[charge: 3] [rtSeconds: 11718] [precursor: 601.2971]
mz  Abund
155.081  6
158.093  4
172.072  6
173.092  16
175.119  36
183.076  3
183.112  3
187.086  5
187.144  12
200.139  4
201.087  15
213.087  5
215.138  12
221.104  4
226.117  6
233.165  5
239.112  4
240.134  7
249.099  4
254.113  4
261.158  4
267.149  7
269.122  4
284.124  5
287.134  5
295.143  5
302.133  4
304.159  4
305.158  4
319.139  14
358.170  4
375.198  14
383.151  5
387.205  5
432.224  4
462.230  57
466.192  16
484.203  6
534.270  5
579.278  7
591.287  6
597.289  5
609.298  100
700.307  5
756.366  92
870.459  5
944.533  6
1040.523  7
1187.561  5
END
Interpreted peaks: {"175.119": "y1", "304.159": "y2", "375.198": "y3", "462.230": "y4", "609.298": "y5", "756.366": "y6", "1040.523": "y9", "201.087": "b2", "158.093": "y1-NH3", "287.134": "y2-NH3", "358.170": "y3-NH3", "591.287": "y5-H2O", "183.076": "b2-H2O", "254.113": "b3-H2O", "383.151": "b4-H2O", "484.203": "b5-H2O", "597.289": "b6-H2O", "173.092": "a2", "172.072": "int(GN)", "187.144": "int(TL-CO)", "215.138": "int(TL)", "233.165": "int(LF-CO)", "261.158": "int(LF)", "267.149": "int(FF-CO)", "284.124": "int(AET-H2O)", "295.143": "int(FF)", "302.133": "int(AET)", "319.139": "int(FGN)", "432.224": "int(LFGN)"}
Candidate: EAAETLFGNLFFSAER
Posterior probability: 99%
Formula: C82H120N20O26
Calculated monoisotopic mass: 1800.8683 Da
Precursor mass error: +0.7 ppm
Backbone bonds with an ion: 8 of 15
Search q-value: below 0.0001
Neutral mass: 1800.869 Da
Residues whose order the peaks leave open: E1-A2, A3-F7, G8-L10

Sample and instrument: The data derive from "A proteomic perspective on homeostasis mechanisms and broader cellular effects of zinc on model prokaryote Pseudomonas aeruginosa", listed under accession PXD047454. The sample originates from Pseudomonas aeruginosa PAO1. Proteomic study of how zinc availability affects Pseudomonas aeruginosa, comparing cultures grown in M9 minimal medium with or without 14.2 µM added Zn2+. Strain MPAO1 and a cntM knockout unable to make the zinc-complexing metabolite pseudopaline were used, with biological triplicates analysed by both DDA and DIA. Conditions of this sample: material: cells; medium: M9 minimal medium; time: 16 h (mid-log phase). Digestion protease: trypsin. Spectrometer: Q Exactive.